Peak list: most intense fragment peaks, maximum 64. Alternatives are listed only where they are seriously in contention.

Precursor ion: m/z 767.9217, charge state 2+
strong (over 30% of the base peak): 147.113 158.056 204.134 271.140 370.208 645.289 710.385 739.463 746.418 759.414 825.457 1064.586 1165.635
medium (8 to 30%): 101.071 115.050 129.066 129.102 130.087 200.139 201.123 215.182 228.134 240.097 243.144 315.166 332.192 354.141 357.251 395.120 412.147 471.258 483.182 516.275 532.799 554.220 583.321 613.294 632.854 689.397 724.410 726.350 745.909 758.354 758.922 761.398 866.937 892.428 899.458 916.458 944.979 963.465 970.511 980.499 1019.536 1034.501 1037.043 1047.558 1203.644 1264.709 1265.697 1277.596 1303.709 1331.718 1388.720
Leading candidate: [Carbamyl]-NIVTPRTPPPSQGK 90%
Calculated monoisotopic mass: 1533.8263 Da; Backbone bonds with an ion: 10 of 13; Species: Mus musculus; Precursor neutral mass: 1533.829 Da; Order taken from the database: P5-R6, P10-S11
Fragment annotation: immonium Q = 101.071, y1-18 = 129.102, y1-17 = 130.087, y1 = 147.113, b1 = 158.056, internal VT = 201.123, y2 = 204.134, a2 = 243.144, b2 = 271.140, y3-17 = 315.166, y3 = 332.192, b3 = 370.208, b4 = 471.258, y5 = 516.275, y10^2+ = 532.799, y11^2+ = 583.321, y12^2+ = 632.854, y13^2+ = 689.397, y7 = 710.385, b6 = 724.410, p-18^2+ = 758.922, p-17^2+ = 759.414, b7 = 825.457, y10-17 = 1047.558, y10 = 1064.586, y11 = 1165.635, b11 = 1203.644, y12 = 1264.709, a12 = 1303.709, b12 = 1331.718, b13 = 1388.720

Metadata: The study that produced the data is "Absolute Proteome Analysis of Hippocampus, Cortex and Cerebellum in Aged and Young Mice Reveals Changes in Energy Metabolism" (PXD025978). The sample was sourced from Mus musculus. Sample conditions: strain: C57BL/10J; extract: SDS lysate, MED FASP LysC and trypsin digest. The sample was digested using trypsin. The spectra come from Q Exactive HF, and fragmentation was by HCD.